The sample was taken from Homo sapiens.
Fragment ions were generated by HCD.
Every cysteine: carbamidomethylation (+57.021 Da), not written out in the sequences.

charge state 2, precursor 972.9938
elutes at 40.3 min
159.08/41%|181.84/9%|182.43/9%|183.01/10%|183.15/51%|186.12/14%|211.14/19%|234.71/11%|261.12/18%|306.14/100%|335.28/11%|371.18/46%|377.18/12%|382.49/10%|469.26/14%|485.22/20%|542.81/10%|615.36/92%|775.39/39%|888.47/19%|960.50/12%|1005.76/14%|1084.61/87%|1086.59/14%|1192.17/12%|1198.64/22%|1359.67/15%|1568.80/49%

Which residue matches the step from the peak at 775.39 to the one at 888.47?
Gap of 113.08 observed, consistent with residue mass 113.08 for leucine or isoleucine (L/I).

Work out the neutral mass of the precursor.
M = (m/z − 1.00728) × 2 = 1943.973 Da.

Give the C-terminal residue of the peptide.
That is lysine (K).

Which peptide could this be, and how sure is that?
SAFAPICNPVLCPWGKK
Est. probability: 99%

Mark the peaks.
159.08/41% b2|181.84/9% ?|182.43/9% ?|183.01/10% ?|183.15/51% PI-CO internal|186.12/14% GK internal|211.14/19% PI internal|234.71/11% ?|261.12/18% ?|306.14/100% b3|335.28/11% ?|371.18/46% PIC internal|377.18/12% b4|382.49/10% ?|469.26/14% ?|485.22/20% PICN internal|542.81/10% y9++|615.36/92% y5|775.39/39% y6|888.47/19% y7|960.50/12% ?|1005.76/14% ?|1084.61/87% y9|1086.59/14% ?|1192.17/12% ?|1198.64/22% y10|1359.67/15% ?|1568.80/49% y13

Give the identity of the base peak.
You are looking at b3 at m/z 306.14, which corresponds to the first 3 residues (SAF), charge 1+.

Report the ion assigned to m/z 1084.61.
The identity of the m/z 1084.61 peak is y9: the last 9 residues (PVLCPWGKK), charge 1+.